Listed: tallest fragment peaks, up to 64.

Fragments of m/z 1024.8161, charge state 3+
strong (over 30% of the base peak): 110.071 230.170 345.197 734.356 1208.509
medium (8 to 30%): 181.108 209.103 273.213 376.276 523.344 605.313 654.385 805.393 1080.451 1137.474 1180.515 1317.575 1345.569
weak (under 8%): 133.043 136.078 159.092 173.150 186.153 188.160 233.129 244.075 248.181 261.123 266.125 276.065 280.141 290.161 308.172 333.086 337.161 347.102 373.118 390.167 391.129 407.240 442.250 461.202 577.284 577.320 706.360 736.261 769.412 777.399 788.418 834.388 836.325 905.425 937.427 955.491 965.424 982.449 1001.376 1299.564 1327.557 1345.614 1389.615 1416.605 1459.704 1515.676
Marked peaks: y1 (376.276); y2 (523.344); y3 (654.385); y4 (769.412); y5 (955.491); y8 (1345.614); b1 (345.197); b2 (442.250); b3 (605.313); b4 (734.356); b5 (805.393); b6 (965.424); b7 (1080.451); b8 (1137.474); b9 (1208.509); b10 (1345.569); b11 (1416.605); b12 (1515.676); b10-H2O (1327.557); a3 (577.320); a4 (706.360); a5 (777.399); a6 (937.427); a9 (1180.515); a10 (1317.575); int. AH-CO (181.108); int. AH (209.103); int. PY-CO (233.129); int. PY (261.123); int. GAH (266.125); int. C(cam)D (276.065); int. AHA (280.141); int. HAV (308.172); int. C(cam)DG (333.086); int. GAHA (337.161); int. AC(cam)D (347.102); int. C(cam)TE-H2O (373.118); int. PYE (390.167); int. C(cam)TE (391.129); int. HAVV (407.240); int. PYEA (461.202); int. PYEAC(cam)D (736.261); immonium H (110.071); immonium C(cam) (133.043); immonium Y (136.078); immonium W (159.092); intact tag (230.170)
Rank 1: (tmt)-DPYEAC(cam)DGAHAVVIC(cam)TEWDMFK(tmt), 99%
PTMs: a TMT 6/10/11-plex tag on the N-terminus, carbamidomethylation on C6, carbamidomethylation on C15 and a TMT 6/10/11-plex tag on K22; Theoretical neutral mass: 3071.4233 Da; Precursor error: +1.0 ppm; Share of listed intensity explained: 91%; Cleavages seen: 18 of 21; Residues the ladder does not order: V13-I14, C15-E17

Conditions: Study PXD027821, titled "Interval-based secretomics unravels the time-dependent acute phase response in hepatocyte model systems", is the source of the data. Biological source: Homo sapiens. Secretomes dried, processed by SP3, digested with trypsin/LysC, TMT-labelled, pooled, high-pH reversed-phase fractionated into 8 fractions; nanoLC C18 50 cm, DDA on Q Exactive Plus or Orbitrap Fusion Lumos. Sample details: material: secretome (cell culture supernatant). Proteolysis was carried out with trypsin.